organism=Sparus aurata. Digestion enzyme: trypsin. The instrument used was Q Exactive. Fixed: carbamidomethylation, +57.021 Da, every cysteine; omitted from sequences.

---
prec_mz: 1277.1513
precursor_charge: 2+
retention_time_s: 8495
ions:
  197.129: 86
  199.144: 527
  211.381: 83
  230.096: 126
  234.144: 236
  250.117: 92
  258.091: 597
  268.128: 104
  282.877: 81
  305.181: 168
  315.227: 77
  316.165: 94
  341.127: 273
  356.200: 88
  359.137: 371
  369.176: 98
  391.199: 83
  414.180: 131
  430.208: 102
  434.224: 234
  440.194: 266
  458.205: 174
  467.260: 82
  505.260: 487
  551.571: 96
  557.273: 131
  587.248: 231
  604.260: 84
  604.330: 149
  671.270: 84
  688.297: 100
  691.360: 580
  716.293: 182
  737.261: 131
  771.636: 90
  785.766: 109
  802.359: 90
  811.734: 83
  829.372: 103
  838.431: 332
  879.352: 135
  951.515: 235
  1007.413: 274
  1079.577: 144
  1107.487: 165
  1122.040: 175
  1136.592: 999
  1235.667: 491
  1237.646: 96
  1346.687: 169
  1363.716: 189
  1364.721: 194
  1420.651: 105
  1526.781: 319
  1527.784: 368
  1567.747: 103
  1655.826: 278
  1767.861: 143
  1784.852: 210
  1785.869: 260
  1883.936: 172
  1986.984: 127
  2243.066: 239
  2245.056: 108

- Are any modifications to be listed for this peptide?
  No modification to report.

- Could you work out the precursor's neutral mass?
  2552.288 Da, found by subtracting 1.00728 from the m/z and multiplying the difference by 2.

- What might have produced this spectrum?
  VVLPCTVEEYQVGQLFSVAEASK
Reliability: 0.99
Next best: nothing close

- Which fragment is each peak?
  234.144 → y2
305.181 → y3
434.224 → y4
505.260 → y5
604.330 → y6
691.360 → y7
838.431 → y8
951.515 → y9
1079.577 → y10
1136.592 → y11
1235.667 → y12
1363.716 → y13
1526.781 → y14
1655.826 → y15
1784.852 → y16
1883.936 → y17
199.144 → b2
1346.687 → y13-NH3
230.096 → int PC-CO
258.091 → int PC
341.127 → int PCT-H2O
359.137 → int PCT
391.199 → int YQV
458.205 → int PCTV
587.248 → int PCTVE
716.293 → int PCTVEE
1364.721 → y13 isotope
1527.784 → y14 isotope
1785.869 → y16 isotope

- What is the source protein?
  Phosphatidylinositol transfer protein beta isoform (LOC115582027, A0A671YA58), residues 9 to 31.

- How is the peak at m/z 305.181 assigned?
  m/z 305.181 is labelled y3, which refers to the last 3 residues (ASK), charge 1+.

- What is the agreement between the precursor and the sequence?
  Calc. m/z 1277.1489, error +1.9 ppm.

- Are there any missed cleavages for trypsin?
  None present.